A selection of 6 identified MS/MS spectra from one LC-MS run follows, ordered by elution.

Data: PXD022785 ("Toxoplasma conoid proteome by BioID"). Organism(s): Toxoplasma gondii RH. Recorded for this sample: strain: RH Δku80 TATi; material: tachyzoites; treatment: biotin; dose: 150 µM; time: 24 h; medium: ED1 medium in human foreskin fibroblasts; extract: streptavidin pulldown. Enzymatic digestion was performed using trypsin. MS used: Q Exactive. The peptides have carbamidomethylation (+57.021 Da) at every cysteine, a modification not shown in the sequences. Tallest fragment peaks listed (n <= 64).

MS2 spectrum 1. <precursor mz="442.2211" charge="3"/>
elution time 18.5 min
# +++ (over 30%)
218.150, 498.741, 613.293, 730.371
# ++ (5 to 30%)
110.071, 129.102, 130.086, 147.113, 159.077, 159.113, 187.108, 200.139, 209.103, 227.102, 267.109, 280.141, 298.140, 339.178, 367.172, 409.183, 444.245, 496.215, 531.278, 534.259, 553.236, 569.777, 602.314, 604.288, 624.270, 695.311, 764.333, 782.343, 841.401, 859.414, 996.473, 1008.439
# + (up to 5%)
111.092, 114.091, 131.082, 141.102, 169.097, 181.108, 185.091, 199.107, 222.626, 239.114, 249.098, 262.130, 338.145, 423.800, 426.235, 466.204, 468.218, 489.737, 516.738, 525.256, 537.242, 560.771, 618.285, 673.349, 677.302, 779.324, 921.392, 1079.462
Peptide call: VSAAHEGAASPEAK (0.99)
Mods: none | Chemical formula: C55H89N17O21 | Backbone bonds with an ion: 13 of 13 | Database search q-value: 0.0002 | Precursor neutral mass: 1323.641 Da
Assignments: H immonium (110.071), y1-18 (129.102), y1-17 (130.086), int. SA-28 (131.082), y1 (147.113), int. SA (159.077), a2 (159.113), b2-18 (169.097), int. AH-28 (181.108), int. SP (185.091), b2 (187.108), int. PE-28 (199.107), y2-18 (200.139), int. AH (209.103), y2 (218.150), y4^2+ (222.626), int. PE (227.102), int. HE-28 (239.114), int. HE-18 (249.098), int. HE (267.109), int. AAH (280.141), int. PEA (298.140), int. AHE (338.145), int. SAAH (367.172), int. AAHE (409.183), y4-18 (426.235), y4 (444.245), b11^2+ (489.737), y10^2+ (498.741), y11-18^2+ (525.256), y5 (531.278), y11^2+ (534.259), y12-18^2+ (560.771), y12^2+ (569.777), y6 (602.314), y13-18^2+ (604.288), y13^2+ (613.293), y7 (673.349), y8 (730.371), y9-18 (841.401), y9 (859.414), y10 (996.473)

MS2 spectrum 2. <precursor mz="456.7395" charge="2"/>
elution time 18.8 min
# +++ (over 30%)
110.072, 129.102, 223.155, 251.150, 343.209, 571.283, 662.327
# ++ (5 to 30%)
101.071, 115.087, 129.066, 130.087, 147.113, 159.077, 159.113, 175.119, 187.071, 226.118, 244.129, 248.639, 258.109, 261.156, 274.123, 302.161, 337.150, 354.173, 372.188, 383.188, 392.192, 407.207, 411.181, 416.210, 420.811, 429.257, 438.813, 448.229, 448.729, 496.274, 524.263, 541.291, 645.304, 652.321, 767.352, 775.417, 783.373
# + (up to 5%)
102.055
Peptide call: HLCIQNK (0.99)
Mods: only the fixed ones | Chemical formula: C38H65N13O11S | Backbone bonds with an ion: 6 of 6 | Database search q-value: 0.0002 | Source protein: Uncharacterized protein (BN1205_068020, V5BB01) | Residues: 785-791 | Precursor neutral mass: 911.464 Da
Assignments: Q immonium (101.071), H immonium (110.072), y1-18 (129.102), y1-17 (130.087), y1 (147.113), a2 (223.155), y2-17 (244.129), b2 (251.150), y2 (261.156), int. LC (274.123), y3-17 (372.188), a3 (383.188), b3 (411.181), precursor-17^2+ (448.229), precursor-17^2+ isotope (448.729), b4 (524.263), y5-17 (645.304), b5 (652.321), y5 (662.327), y6 (775.417)

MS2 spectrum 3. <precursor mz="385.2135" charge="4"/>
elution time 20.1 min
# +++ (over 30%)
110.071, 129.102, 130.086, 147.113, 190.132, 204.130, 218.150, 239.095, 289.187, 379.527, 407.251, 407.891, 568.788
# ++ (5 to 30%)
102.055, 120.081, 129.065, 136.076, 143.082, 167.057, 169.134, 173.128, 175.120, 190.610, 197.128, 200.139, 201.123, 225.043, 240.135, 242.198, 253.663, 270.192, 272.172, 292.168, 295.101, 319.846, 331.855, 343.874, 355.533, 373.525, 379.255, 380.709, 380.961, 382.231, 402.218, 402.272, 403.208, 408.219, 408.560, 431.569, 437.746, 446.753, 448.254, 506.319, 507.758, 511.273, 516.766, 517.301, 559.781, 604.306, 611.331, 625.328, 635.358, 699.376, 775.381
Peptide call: RLHVEKEEDIAAK (0.99)
Mods: none | Chemical formula: C66H112N20O22 | Backbone bonds with an ion: 11 of 12 | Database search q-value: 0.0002 | Source protein: Uncharacterized protein (BN1205_092210, B6KGI0) | Residues: 426-438 | Precursor neutral mass: 1536.825 Da
Assignments: E immonium (102.055), H immonium (110.071), y1-18 (129.102), y1-17 (130.086), int. AA (143.082), y1 (147.113), y2-18 (200.139), y2-17 (201.123), b3^2+ (204.130), y2 (218.150), a2 (242.198), b4^2+ (253.663), b2 (270.192), y3 (289.187), a3 (379.255), b9^3+ (379.527), precursor-18^4+ (380.709), precursor-17^4+ (380.961), b6^2+ (382.231), y4 (402.272), b3 (407.251), b7-18^2+ (437.746), b7^2+ (446.753), b4 (506.319), y9-18^2+ (507.758), b8^2+ (511.273), y9^2+ (516.766), y5 (517.301), b9-18^2+ (559.781), b9^2+ (568.788), b10^2+ (625.328), b5 (635.358), y7 (775.381)

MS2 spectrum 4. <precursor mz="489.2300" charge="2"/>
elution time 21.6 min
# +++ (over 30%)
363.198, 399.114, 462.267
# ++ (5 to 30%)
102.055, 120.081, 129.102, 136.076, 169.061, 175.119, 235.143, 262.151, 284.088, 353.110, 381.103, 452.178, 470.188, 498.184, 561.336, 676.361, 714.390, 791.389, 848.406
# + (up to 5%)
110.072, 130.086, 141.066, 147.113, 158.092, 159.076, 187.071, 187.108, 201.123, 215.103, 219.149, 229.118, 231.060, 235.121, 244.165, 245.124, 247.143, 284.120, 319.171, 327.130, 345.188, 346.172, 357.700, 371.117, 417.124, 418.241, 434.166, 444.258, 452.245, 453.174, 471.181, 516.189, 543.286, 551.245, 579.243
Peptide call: EGDDVVTSR (0.99)
Mods: none | Chemical formula: C38H64N12O18 | Backbone bonds with an ion: 8 of 8 | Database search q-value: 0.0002 | Source protein: Eukaryotic translation initiation factor 3 subunit E (BN1205_020770, B6KDN0) | Residues: 526-534 | Precursor neutral mass: 976.445 Da
Assignments: a1 (102.055), y1-17 (158.092), a2 (159.076), b2-18 (169.061), y1 (175.119), b2 (187.071), int. DV-28 (187.108), int. VT (201.123), int. DV (215.103), int. DD (231.060), y2-17 (245.124), y2 (262.151), b3-18 (284.088), y3-18 (345.188), y3-17 (346.172), y3 (363.198), b4-18 (399.114), b4 (417.124), y4-18 (444.258), y4 (462.267), b5-18 (498.184), b5 (516.189), y5 (561.336), y6 (676.361), y7 (791.389), y8 (848.406)

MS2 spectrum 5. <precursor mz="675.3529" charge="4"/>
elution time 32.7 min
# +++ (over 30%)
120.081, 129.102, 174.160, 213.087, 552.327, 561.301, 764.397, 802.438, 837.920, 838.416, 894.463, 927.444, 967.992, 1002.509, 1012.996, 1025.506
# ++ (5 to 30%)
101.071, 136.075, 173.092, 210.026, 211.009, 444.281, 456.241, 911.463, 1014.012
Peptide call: QRPAVPDFLYRPPCQAQLAEVSR (0.90)
Mods: only the fixed ones | Chemical formula: C119H188N36O34S | Backbone bonds with an ion: 8 of 22 | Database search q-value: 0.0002 | Source protein: Uncharacterized protein (BN1205_011000, V4Z2T9) | Residues: 1336-1358 | Precursor neutral mass: 2697.382 Da
Assignments: a1 (101.071), F immonium (120.081), Y immonium (136.075), int. PD (213.087), b8^2+ (456.241), b5 (552.327), y5 (561.301), b7 (764.397), y7 (802.438), y14^2+ (837.920), y14^2+ isotope (838.416), y15^2+ (894.463), b8 (911.463), y16^2+ (967.992), b17^2+ (1012.996), y17^2+ (1025.506)

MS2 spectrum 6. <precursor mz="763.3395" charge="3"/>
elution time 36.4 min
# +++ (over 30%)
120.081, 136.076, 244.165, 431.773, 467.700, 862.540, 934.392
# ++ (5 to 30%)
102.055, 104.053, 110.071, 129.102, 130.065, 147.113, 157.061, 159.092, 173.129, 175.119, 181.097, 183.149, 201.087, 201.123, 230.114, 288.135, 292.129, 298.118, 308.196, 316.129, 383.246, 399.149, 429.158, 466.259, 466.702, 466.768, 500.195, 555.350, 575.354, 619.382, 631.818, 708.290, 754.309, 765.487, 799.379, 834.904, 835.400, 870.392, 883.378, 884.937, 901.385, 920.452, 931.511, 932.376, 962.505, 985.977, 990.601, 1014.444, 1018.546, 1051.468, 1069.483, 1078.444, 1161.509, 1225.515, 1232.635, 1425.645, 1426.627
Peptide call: QTEGAGATFSLFGSPEDEAAM[Oxidation]R (0.90)
Mods: oxidation on M21 | Chemical formula: C96H146N26O37S | Backbone bonds with an ion: 5 of 21 | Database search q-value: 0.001 | Precursor neutral mass: 2286.997 Da
Assignments: E immonium (102.055), M immonium (104.053), F immonium (120.081), y1 (175.119), b2 (230.114), y5-18^2+ (288.135), int. FGS (292.129), b4-17 (399.149), int. SPED (429.158), y8^2+ (467.700), y8-64 (870.392), y8 (934.392), y10-64 (1014.444), y10 (1078.444), y11-64 (1161.509), y11 (1225.515)